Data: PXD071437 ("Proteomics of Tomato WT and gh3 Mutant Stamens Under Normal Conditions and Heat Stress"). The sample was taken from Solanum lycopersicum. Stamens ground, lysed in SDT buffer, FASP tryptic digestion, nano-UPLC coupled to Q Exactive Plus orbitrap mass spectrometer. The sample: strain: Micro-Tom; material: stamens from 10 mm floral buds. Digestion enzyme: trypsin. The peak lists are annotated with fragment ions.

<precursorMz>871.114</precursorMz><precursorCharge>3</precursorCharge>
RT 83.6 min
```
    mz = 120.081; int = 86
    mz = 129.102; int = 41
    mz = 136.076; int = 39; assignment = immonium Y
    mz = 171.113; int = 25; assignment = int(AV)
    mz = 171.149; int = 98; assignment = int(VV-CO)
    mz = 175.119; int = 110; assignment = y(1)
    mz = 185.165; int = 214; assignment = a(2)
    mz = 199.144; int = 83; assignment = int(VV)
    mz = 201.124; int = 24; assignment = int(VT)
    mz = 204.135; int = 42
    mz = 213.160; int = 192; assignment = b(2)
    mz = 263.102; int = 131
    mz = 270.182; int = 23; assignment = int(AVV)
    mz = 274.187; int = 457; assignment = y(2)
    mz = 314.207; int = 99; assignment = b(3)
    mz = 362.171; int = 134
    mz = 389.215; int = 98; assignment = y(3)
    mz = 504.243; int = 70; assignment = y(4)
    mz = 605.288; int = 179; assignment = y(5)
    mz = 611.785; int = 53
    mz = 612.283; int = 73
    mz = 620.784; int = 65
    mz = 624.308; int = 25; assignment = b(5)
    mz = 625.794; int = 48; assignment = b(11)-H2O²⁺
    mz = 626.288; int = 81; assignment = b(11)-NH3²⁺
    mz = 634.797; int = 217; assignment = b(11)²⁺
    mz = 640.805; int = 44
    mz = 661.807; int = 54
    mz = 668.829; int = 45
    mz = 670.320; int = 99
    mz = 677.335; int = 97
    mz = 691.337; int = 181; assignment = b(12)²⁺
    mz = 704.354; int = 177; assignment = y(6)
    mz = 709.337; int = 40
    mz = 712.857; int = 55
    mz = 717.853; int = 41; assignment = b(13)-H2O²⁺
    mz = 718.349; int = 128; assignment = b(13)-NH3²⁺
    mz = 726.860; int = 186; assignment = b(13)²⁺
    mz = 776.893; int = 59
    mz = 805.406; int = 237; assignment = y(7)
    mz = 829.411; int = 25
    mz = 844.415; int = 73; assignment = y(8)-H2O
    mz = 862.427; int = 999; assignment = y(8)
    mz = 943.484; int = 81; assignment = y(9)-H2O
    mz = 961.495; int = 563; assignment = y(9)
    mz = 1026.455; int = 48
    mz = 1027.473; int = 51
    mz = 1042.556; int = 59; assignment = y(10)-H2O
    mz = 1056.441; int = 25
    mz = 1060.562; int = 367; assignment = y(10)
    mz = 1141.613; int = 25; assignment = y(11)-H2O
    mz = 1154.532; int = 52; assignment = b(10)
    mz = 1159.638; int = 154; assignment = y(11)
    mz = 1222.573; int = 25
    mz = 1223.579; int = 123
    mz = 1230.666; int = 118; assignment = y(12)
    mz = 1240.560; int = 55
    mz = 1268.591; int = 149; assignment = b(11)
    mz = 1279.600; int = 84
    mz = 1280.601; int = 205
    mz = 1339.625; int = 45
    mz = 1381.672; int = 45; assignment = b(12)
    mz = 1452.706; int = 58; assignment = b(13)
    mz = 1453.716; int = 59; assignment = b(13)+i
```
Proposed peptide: LVTYM(+15.99)TGKEDNIAVVVGTVTDDVR
P(correct): 0.99
PTMs: oxidation on M5; Elemental formula: C112H187N29O40S; Protein match: Large ribosomal subunit protein uL15/eL18 domain-containing protein (A0A3Q7I5W4); Location: 67-90; Protein's organism: Solanum lycopersicum; Precursor neutral mass: 2610.320 Da